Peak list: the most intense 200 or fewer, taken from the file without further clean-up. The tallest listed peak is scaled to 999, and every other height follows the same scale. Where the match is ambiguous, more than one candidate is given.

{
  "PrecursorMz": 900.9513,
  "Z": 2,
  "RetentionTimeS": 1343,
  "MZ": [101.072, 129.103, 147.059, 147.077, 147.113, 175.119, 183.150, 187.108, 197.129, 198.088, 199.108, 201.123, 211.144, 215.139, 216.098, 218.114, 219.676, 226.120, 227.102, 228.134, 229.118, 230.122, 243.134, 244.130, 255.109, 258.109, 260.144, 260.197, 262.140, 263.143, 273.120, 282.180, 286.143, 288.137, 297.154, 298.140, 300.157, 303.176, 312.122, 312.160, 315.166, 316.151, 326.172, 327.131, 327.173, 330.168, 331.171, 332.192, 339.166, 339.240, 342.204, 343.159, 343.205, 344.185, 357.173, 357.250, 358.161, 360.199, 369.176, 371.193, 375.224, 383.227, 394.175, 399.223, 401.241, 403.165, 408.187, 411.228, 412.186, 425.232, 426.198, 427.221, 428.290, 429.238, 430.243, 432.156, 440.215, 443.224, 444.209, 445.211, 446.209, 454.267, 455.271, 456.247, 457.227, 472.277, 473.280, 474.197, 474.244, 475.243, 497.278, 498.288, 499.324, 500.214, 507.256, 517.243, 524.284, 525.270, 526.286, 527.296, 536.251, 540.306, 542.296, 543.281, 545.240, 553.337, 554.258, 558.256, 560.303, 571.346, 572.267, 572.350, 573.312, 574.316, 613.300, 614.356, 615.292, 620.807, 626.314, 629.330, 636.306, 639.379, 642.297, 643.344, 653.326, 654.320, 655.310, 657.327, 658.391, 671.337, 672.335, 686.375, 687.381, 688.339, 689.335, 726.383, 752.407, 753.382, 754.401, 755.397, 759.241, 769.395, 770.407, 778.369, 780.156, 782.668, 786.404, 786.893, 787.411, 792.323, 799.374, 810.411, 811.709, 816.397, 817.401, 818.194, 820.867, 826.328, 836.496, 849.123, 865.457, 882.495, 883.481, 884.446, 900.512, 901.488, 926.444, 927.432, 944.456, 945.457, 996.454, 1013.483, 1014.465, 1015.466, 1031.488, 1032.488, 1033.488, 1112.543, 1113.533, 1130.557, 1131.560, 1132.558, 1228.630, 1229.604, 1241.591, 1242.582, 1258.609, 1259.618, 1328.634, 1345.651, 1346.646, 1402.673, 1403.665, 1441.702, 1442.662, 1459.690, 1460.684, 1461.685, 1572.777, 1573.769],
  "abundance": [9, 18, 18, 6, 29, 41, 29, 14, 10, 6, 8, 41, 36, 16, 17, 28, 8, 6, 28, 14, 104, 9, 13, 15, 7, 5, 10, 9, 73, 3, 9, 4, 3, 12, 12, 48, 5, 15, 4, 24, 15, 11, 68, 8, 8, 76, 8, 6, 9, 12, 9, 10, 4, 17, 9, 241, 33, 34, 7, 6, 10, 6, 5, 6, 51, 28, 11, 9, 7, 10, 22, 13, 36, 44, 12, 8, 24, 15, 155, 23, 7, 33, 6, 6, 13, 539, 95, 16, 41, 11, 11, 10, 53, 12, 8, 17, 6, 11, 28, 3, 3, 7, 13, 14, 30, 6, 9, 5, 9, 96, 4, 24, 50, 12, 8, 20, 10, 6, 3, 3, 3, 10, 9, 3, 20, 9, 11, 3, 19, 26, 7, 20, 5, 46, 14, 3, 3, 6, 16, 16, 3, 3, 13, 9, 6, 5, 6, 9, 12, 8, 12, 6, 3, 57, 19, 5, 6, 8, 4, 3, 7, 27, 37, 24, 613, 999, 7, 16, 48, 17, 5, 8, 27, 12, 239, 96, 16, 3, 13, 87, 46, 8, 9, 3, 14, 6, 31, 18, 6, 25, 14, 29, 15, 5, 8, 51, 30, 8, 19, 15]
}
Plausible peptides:
  VELGGSQVSQQDVNGQR, near certain
PTMs: none; Theoretical neutral mass: 1799.8762 Da; Cleavages seen: 15 of 16
Peak annotations:
m/z 175.119: y1
m/z 303.176: y2
m/z 360.199: y3
m/z 474.244: y4
m/z 573.312: y5
m/z 688.339: y6
m/z 816.397: y7
m/z 944.456: y8
m/z 1031.488: y9
m/z 1130.557: y10
m/z 1258.609: y11
m/z 1345.651: y12
m/z 1402.673: y13
m/z 1459.690: y14
m/z 1572.777: y15
m/z 786.893: y15(2+)
m/z 229.118: b2
m/z 342.204: b3
m/z 399.223: b4
m/z 456.247: b5
m/z 543.281: b6
m/z 671.337: b7
m/z 770.407: b8
m/z 1441.702: b14
m/z 799.374: y7-NH3
m/z 926.444: y8-H2O
m/z 927.432: y8-NH3
m/z 1013.483: y9-H2O
m/z 1014.465: y9-NH3
m/z 1112.543: y10-H2O
m/z 1113.533: y10-NH3
m/z 1241.591: y11-NH3
m/z 620.807: y11-H2O(2+)
m/z 1442.662: y14-NH3
m/z 525.270: b6-H2O
m/z 653.326: b7-H2O
m/z 753.382: b8-NH3
m/z 201.123: a2
m/z 643.344: a7
m/z 228.134: internal LGG
m/z 255.109: internal GSQ-H2O
m/z 273.120: internal GSQ
m/z 297.154: internal SQV-H2O
m/z 300.157: internal ELG
m/z 315.166: internal SQV
m/z 343.159: internal QDV
m/z 443.224: internal QVSQ
m/z 101.072: imm Q
m/z 230.122: b2 M+1
m/z 343.205: b3 M+1
m/z 475.243: y4 M+1
m/z 574.316: y5 M+1
m/z 672.335: b7 M+1
m/z 817.401: y7 M+1
m/z 945.457: y8 M+1
m/z 1015.466: y9-NH3 M+1
m/z 1032.488: y9 M+1
m/z 1033.488: y9 M+2
m/z 1131.560: y10 M+1
m/z 1132.558: y10 M+2
m/z 1259.618: y11 M+1
m/z 1346.646: y12 M+1
m/z 1403.665: y13 M+1
m/z 1460.684: y14 M+1
m/z 1461.685: y14 M+2
m/z 1573.769: y15 M+1

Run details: enzyme=trypsin. Source instrument: Q Exactive.